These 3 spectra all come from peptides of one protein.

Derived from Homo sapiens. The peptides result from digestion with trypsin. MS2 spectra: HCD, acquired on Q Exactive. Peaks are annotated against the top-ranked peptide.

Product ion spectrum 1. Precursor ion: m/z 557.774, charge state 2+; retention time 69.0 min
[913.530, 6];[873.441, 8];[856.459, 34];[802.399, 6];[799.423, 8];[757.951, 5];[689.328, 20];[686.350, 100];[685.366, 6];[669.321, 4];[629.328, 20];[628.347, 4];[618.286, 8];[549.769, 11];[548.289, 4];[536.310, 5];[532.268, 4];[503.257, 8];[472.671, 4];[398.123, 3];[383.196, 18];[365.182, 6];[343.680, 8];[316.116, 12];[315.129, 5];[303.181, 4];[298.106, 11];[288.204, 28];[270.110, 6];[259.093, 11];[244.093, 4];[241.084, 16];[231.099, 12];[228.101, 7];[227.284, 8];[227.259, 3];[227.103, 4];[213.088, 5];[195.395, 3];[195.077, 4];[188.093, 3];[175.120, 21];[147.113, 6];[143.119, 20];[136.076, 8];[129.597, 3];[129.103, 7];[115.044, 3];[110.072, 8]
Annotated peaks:
686.350  y6
856.459  y8
288.204  y2
175.120  y1
629.328  y5
241.084  b2-H2O
316.116  b3
231.099  a2
298.106  b3-H2O
259.093  b2
343.680  y6 2+
669.321  y6-NH3
227.103  int(PE)
Best hit: EEGIGPEN(+0.98)LR (0.98)

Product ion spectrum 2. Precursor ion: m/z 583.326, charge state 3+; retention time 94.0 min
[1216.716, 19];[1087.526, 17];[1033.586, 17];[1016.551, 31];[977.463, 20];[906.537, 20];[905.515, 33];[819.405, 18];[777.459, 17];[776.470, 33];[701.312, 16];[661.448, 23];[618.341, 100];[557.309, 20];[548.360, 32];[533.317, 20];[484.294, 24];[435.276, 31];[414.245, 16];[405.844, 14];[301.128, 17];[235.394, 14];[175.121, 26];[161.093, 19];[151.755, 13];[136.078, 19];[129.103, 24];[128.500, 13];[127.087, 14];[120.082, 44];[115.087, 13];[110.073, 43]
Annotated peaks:
618.341  b6
120.082  Imm-F
905.515  y7
776.470  y6
548.360  y4
435.276  y3
1016.551  y8-NH3
175.121  y1
661.448  y5
557.309  y9-NH3 2+
1033.586  y8
1087.526  b10
414.245  b4
127.087  b2-NH3 2+
Best hit: RIGSFGPQEDLLFLR (0.99)

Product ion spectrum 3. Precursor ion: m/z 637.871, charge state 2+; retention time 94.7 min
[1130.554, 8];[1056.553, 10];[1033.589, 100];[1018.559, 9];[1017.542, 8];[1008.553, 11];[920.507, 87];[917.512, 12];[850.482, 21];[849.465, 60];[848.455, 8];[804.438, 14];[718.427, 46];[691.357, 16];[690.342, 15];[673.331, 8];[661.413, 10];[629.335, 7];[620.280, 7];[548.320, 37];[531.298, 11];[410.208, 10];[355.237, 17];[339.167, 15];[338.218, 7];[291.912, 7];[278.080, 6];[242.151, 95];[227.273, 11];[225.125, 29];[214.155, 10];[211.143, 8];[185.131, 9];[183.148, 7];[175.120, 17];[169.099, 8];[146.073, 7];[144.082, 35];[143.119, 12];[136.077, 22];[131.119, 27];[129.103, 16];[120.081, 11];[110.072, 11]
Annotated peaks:
1033.589  y9
242.151  b2
920.507  y8
849.465  y7
718.427  y6
548.320  y4
225.125  b2-NH3
136.077  Imm-Y
355.237  b3
175.120  y1
531.298  y4-NH3
661.413  y5
214.155  a2
185.131  int(IA)
211.143  int(IP)
Best hit: LQIAMGIPLYR (0.99)

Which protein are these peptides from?
Acetyl-CoA carboxylase 1 (ACACA, Q13085).